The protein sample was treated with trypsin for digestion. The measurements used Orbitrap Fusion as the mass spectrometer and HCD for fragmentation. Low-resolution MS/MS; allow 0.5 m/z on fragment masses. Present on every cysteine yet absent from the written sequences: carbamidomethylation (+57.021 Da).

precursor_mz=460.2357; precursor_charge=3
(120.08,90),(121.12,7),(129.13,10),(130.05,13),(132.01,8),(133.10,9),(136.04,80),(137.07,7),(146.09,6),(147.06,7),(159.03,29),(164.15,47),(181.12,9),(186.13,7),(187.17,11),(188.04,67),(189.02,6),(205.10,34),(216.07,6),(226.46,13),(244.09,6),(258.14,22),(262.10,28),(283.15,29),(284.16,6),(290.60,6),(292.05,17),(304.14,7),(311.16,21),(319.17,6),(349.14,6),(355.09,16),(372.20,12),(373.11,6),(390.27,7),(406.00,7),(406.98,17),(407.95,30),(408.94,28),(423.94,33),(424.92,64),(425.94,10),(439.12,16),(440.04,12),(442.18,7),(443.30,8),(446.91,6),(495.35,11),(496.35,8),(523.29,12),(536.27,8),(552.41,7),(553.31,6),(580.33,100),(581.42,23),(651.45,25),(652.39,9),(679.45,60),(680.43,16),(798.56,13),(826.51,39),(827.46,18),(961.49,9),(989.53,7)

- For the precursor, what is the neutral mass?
  1377.685 Da, i.e. (m/z − 1.00728) × 3.

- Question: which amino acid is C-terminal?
  That is tryptophan (W).

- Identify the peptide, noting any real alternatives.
  RTPPAGVFYQGW, very strong

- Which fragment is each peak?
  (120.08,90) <imm F>,(121.12,7) <?>,(129.13,10) <a1+>,(130.05,13) <b2++>,(132.01,8) <?>,(133.10,9) <?>,(136.04,80) <imm Y>,(137.07,7) <?>,(146.09,6) <?>,(147.06,7) <?>,(159.03,29) <imm W>,(164.15,47) <?>,(181.12,9) <?>,(186.13,7) <?>,(187.17,11) <?>,(188.04,67) <?>,(189.02,6) <?>,(205.10,34) <y1+>,(216.07,6) <?>,(226.46,13) <?>,(244.09,6) <y2-H2O+>,(258.14,22) <b2+>,(262.10,28) <y2+>,(283.15,29) <?>,(284.16,6) <?>,(290.60,6) <b6++>,(292.05,17) <?>,(304.14,7) <?>,(311.16,21) <?>,(319.17,6) <?>,(349.14,6) <?>,(355.09,16) <b3+>,(372.20,12) <y3-H2O+>,(373.11,6) <?>,(390.27,7) <y3+>,(406.00,7) <?>,(406.98,17) <?>,(407.95,30) <?>,(408.94,28) <?>,(423.94,33) <?>,(424.92,64) <?>,(425.94,10) <?>,(439.12,16) <?>,(440.04,12) <?>,(442.18,7) <?>,(443.30,8) <?>,(446.91,6) <?>,(495.35,11) <b9++ or a5+>,(496.35,8) <?>,(523.29,12) <b5+>,(536.27,8) <y4-NH3+>,(552.41,7) <?>,(553.31,6) <?>,(580.33,100) <b6+>,(581.42,23) <b6+ isotope>,(651.45,25) <?>,(652.39,9) <?>,(679.45,60) <b7+>,(680.43,16) <b7+ isotope>,(798.56,13) <?>,(826.51,39) <b8+>,(827.46,18) <b8+ isotope>,(961.49,9) <?>,(989.53,7) <b9+>

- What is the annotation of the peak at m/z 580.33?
  The ion observed at m/z 580.33 is b6+. It represents the first 6 residues (RTPPAG), charge 1+.

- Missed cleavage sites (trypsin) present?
  1: after R1.

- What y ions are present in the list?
  y1, y2 and y3.